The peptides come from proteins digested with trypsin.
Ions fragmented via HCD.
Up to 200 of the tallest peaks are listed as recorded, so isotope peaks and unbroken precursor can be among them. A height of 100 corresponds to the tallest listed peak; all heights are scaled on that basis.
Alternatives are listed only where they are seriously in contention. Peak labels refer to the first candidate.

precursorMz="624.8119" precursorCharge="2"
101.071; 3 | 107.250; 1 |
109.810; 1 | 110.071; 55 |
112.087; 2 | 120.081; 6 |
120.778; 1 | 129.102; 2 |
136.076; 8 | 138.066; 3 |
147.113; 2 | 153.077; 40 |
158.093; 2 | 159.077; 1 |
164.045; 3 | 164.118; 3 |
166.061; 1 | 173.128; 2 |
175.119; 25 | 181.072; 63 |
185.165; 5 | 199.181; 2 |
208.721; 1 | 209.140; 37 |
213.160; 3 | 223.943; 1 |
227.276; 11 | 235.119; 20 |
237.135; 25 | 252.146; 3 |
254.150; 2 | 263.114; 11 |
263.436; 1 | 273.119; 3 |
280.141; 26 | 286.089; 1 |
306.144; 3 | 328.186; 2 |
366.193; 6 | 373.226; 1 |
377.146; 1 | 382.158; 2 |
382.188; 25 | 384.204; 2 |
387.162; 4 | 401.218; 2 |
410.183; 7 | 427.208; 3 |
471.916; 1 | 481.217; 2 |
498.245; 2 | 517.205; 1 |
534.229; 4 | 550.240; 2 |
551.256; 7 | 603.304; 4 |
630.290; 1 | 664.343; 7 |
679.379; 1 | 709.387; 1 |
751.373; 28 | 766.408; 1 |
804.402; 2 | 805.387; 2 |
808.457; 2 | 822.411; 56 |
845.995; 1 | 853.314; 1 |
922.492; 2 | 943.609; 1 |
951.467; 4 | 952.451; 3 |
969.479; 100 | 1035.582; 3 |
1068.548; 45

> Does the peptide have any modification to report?
Yes, report carbamylation on the N-terminus.

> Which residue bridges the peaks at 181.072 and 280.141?
A difference of 99.069 is observed; it matches valine (V), residue mass 99.068.

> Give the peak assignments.
175.119 y1 +R | 551.256 y4 +FND | 664.343 y5 +L | 751.373 y6 +S | 822.411 y7 +A | 969.479 y8 +F | 1068.548 y9 +V | 181.072 b1 +[Carbamyl]-H | 280.141 b2 +V | 427.208 b3 +F | 498.245 b4 +A | 158.093 y1-NH3 | 273.119 y2-NH3 | 387.162 y3-NH3 | 534.229 y4-NH3 | 804.402 y7-H2O | 805.387 y7-NH3 | 951.467 y8-H2O | 952.451 y8-NH3 | 153.077 a1 | 252.146 a2 | 159.077 internal AS | 306.144 internal FAS | 377.146 internal FND | 110.071 immonium H | 112.087 immonium R-NH3 | 120.081 immonium F

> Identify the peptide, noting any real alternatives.
[Carbamyl]-HVFASLFNDR (prob. 85%)

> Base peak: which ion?
The signal at m/z 969.479 is annotated y8: the last 8 residues (FASLFNDR), charge 1+.

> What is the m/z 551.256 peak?
Ion y4 is the peak at m/z 551.256: the last 4 residues (FNDR), charge 1+.

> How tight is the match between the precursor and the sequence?
The error is +3.6 ppm relative to the theoretical m/z of 624.8096.